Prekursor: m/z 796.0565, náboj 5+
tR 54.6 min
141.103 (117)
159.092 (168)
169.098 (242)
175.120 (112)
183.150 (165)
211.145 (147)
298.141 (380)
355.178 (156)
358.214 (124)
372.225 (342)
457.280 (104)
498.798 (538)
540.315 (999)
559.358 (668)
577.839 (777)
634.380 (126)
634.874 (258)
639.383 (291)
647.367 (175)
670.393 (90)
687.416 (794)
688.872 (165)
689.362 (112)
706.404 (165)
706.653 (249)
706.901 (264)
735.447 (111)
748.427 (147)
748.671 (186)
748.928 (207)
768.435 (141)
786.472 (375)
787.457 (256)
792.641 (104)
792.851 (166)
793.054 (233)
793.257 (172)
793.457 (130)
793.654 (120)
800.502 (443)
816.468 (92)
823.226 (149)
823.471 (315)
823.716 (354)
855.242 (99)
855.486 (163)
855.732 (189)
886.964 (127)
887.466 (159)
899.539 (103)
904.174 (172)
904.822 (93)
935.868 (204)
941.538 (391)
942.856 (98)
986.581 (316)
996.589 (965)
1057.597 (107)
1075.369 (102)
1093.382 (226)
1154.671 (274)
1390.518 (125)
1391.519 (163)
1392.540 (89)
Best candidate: [Acetyl]-MDIIFGRNRKEQLEPVRAKVTGKIPAWLQGTLLR - 0.90
PTMs: acetylation on the N-terminus
Theoretical neutral mass: 3975.2357 Da
Intensity explained: 36%
Bonds covered: 9 of 33
Protein match: Beta,beta-carotene 15,15'-dioxygenase (BCO1, Q9HAY6)
Position in protein: 1-34
Measured neutral mass: 3975.246 Da
Stretches of unproven order: M1-N8, R9-E14, P15-K23, P25-A26, G30-L33
Fragment annotation: 175.120 -> y1, 559.358 -> y5, 687.416 -> y6, 800.502 -> y7, 986.581 -> y8, 1154.671 -> y10, 577.839 -> y10^2, 634.380 -> y11^2, 735.447 -> y20^3, 996.589 -> y26^3, 886.964 -> b14^2, 941.538 -> b24^3, 670.393 -> y6-NH3, 355.178 -> PAW internal, 159.092 -> immonium W, 887.466 -> b14^2 13C

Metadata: The sample comes from Homo sapiens. The digestion used trypsin. The peptide ions were fragmented by HCD.